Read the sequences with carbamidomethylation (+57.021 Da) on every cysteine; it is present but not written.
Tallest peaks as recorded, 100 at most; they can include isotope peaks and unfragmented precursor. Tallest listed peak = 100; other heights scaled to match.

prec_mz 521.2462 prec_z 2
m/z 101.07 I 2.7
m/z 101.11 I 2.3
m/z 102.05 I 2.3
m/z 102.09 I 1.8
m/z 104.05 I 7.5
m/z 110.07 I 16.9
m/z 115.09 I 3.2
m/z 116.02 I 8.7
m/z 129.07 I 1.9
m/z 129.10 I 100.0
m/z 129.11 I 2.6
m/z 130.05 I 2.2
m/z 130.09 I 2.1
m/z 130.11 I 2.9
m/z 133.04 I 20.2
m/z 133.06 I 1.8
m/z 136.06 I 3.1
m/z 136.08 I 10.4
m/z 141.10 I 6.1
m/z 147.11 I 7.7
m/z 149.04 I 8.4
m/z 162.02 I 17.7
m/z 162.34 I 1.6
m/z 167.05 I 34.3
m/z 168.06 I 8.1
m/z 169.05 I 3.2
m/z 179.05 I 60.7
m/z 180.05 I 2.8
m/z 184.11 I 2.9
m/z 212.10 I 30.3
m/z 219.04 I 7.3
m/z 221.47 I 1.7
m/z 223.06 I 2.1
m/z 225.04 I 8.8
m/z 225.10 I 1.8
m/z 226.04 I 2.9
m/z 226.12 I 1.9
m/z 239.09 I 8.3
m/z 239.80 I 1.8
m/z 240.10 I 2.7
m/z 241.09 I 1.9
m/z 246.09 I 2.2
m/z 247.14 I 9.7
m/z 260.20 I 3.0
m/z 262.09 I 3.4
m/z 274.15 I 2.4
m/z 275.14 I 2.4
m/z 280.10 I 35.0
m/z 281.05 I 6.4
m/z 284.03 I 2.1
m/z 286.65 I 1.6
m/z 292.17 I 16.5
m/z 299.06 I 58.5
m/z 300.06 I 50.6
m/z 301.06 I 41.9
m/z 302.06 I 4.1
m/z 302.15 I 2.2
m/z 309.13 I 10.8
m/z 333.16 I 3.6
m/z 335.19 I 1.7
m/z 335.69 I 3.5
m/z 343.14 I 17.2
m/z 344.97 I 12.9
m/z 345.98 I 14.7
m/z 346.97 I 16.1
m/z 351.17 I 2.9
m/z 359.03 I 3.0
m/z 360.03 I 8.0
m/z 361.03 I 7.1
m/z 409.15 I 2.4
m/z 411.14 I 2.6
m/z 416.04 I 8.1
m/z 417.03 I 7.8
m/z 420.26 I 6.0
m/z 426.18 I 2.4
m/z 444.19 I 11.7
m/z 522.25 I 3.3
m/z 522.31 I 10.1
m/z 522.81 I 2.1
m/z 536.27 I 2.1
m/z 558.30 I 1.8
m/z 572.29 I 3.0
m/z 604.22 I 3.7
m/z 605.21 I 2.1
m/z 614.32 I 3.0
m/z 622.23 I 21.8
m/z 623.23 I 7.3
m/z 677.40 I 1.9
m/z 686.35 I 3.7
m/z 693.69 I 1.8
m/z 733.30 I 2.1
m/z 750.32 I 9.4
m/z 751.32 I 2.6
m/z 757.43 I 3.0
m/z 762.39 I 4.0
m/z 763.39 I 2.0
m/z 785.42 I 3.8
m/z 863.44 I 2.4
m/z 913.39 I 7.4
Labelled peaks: 101.11 [a1]; 104.05 [imm(M)]; 133.04 [imm(C(cam))]; 136.08 [imm(Y)]; 179.05 [y1]; 180.05 [y1 isotope]; 262.09 [y2-H2O]; 274.15 [b2-H2O]; 275.14 [b2-NH3]; 280.10 [y2]; 292.17 [b2]; 343.14 [PNM internal]; 411.14 [y3]; 420.26 [b3]; 444.19 [PNMT internal]; 604.22 [y5-H2O]; 605.21 [y5-NH3]; 614.32 [b5-NH3]; 622.23 [y5]; 623.23 [y5 isotope]; 733.30 [y6-NH3]; 750.32 [y6]; 751.32 [y6 isotope]; 762.39 [b6]; 763.39 [b6 isotope]; 863.44 [b7]; 913.39 [y7]
Assignment: KYKPNMTC - very high
Modifications: only the fixed ones; Chemical formula: C44H72N12O13S2; Calculated monoisotopic mass: 1040.4783 Da; Precursor error: -0.5 ppm; Backbone bonds with an ion: 6 of 7; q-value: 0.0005; Protein: Transition state regulatory protein AbrB (abrB, P08874); Protein positions: 49-56; Order not fixed by the main ion series: P4-N5

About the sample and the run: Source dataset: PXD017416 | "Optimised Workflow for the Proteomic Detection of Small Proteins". Taxonomy: Bacillus subtilis subsp. subtilis str. 168. Sample details: strain: 168 trp+; material: cells (intracellular proteins); extract: Lys-C digest; method: Q Exactive, HCD. How were the ions fragmented? By HCD.